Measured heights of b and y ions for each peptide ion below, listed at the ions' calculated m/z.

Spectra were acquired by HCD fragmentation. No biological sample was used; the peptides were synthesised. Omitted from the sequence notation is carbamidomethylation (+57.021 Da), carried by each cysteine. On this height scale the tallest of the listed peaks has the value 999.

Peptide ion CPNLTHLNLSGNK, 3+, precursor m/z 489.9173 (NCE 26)
147.113 = 228 y1
258.091 = 98 b2
261.156 = 32 y2
318.177 = 148 y3
362.166 = 343 b6++
372.134 = 85 b3
373.214 = 25 y7++
405.209 = 365 y4
418.708 = 96 b7++
441.743 = 223 y8++
475.729 = 272 b8++
485.218 = 44 b4
492.267 = 582 y9++
518.293 = 299 y5
532.271 = 87 b9++
548.809 = 279 y10++
575.787 = 38 b10++
586.265 = 121 b5
604.298 = 79 b11++
605.831 = 799 y11++
632.336 = 641 y6
654.357 = 999 y12++
661.320 = 82 b12++
723.324 = 174 b6
745.420 = 367 y7
882.479 = 159 y8
983.527 = 132 y9

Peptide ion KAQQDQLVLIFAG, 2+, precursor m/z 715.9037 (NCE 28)
147.076 = 67 y2
200.139 = 8 b2
294.145 = 380 y3
328.198 = 17 b3
350.175 = 8 b6++
406.717 = 104 b7++
407.229 = 78 y4
456.251 = 629 b8++
456.257 = 629 b4
512.793 = 999 b9++
520.313 = 42 y5
569.335 = 630 b10++
571.283 = 18 b5
642.869 = 110 b11++
678.388 = 30 b12++
699.342 = 41 b6
812.426 = 199 b7
911.495 = 598 b8
1024.579 = 971 b9
1137.663 = 608 b10
1284.731 = 25 b11

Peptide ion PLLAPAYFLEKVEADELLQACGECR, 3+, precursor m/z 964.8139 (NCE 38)
175.119 = 94 y1
211.144 = 999 b2
324.228 = 506 b3
335.150 = 169 y2
395.265 = 153 b4
464.192 = 17 y3
492.318 = 23 b5
521.214 = 92 y4
563.355 = 18 b6
681.244 = 137 y5
726.419 = 28 b7
752.281 = 208 y6
873.487 = 25 b8
880.340 = 225 y7
889.414 = 19 y15++
993.424 = 197 y8
1106.508 = 126 y9
1115.614 = 15 b10
1235.551 = 157 y10
1350.578 = 114 y11
1421.615 = 136 y12
1550.657 = 185 y13
1649.726 = 130 y14
1777.821 = 49 y15
1906.863 = 33 y16

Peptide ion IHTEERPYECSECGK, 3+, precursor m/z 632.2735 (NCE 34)
147.113 = 199 y1
204.134 = 280 y2
251.150 = 820 b2
352.198 = 42 b3
364.165 = 394 y3
493.208 = 47 y4
565.218 = 24 y9++
580.240 = 77 y5
610.283 = 20 b5
643.269 = 57 y10++
707.790 = 187 y11++
740.270 = 73 y6
772.311 = 186 y12++
822.835 = 999 y13++
869.313 = 39 y7
891.365 = 51 y14++
1032.376 = 29 y8
1129.429 = 78 y9

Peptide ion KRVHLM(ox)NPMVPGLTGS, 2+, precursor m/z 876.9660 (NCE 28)
285.203 = 22 b2
377.203 = 28 y4
521.331 = 23 b4
531.277 = 999 y6
562.297 = 86 b9++
611.831 = 226 b10++
630.346 = 59 y7
660.357 = 34 b11++
688.868 = 53 b12++
745.410 = 125 b13++
795.934 = 92 b14++
824.445 = 104 b15++
858.439 = 74 y9
895.493 = 70 b7
1123.586 = 40 b9
1222.655 = 480 b10

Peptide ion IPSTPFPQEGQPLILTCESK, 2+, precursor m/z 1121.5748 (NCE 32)
147.113 = 82 y1
211.144 = 289 b2
234.145 = 282 y2
298.176 = 74 b3
363.187 = 171 y3
399.224 = 226 b4
523.218 = 439 y4
624.266 = 489 y5
643.345 = 272 b6
737.350 = 811 y6
800.406 = 587 y14++
850.434 = 236 y7
873.940 = 111 y15++
922.467 = 187 y16++
972.990 = 97 y17++
997.499 = 93 b9
1060.571 = 999 y9
1065.033 = 84 y19++
1182.579 = 233 b11
1188.629 = 92 y10
1245.651 = 295 y11
1374.693 = 198 y12
1505.800 = 104 b14
1599.805 = 552 y14
1843.926 = 136 y16

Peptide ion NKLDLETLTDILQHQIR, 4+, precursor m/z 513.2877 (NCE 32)
175.119 = 371 y1
243.145 = 98 b2
288.203 = 176 y2
341.193 = 89 y5++
397.735 = 147 y6++
416.262 = 144 y3
454.277 = 216 y7++
471.256 = 364 b4
511.791 = 319 y8++
553.320 = 531 y4
562.315 = 999 y9++
584.340 = 271 b5
603.335 = 156 y15+++
618.857 = 289 y10++
669.380 = 213 y11++
681.379 = 485 y5
713.383 = 226 b6
794.463 = 332 y6
814.430 = 111 b7
907.547 = 187 y7

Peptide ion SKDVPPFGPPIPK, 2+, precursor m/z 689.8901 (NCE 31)
147.113 = 21 y1
216.134 = 116 b2
244.166 = 216 y2
331.161 = 170 b3
426.753 = 10 y8++
430.230 = 273 b4
463.243 = 4 b9++
475.279 = 149 y9++
527.282 = 23 b5
551.355 = 57 y5
608.377 = 47 y6
646.374 = 10 y12++
755.445 = 17 y7
771.404 = 14 b7
828.425 = 24 b8
852.498 = 124 y8
949.551 = 999 y9
1048.619 = 64 y10
1135.615 = 102 b11
1163.646 = 111 y11

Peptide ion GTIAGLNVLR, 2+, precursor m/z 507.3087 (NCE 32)
159.076 = 48 b2
175.119 = 65 y1
272.160 = 85 b3
288.203 = 35 y2
307.703 = 5 y5++
343.198 = 31 b4
371.732 = 9 y7++
387.271 = 27 y3
400.219 = 4 b5
428.274 = 7 y8++
501.314 = 150 y4
614.398 = 113 y5
671.420 = 939 y6
726.414 = 9 b8
742.457 = 999 y7
855.541 = 145 y8

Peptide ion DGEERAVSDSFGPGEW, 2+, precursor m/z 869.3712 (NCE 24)
173.056 = 7 b2
205.097 = 155 y1
302.098 = 19 b3
334.140 = 57 y2
391.161 = 23 y3
431.141 = 10 b4
488.214 = 999 y4
523.723 = 6 b10++
545.235 = 935 y5
587.242 = 79 b5
597.257 = 8 b11++
625.768 = 64 b12++
658.279 = 87 b6
674.294 = 57 b13++
692.304 = 164 y6
702.805 = 157 b14++
718.826 = 6 y13++
757.348 = 660 b7
767.326 = 356 b15++
779.336 = 96 y7
811.858 = 8 y15++
844.380 = 161 b8
894.363 = 34 y8
959.406 = 281 b9
981.395 = 143 y9
1046.438 = 220 b10
1080.463 = 17 y10
1151.500 = 18 y11
1193.507 = 703 b11
1250.528 = 674 b12
1307.601 = 14 y12
1404.603 = 52 b14
1533.645 = 32 b15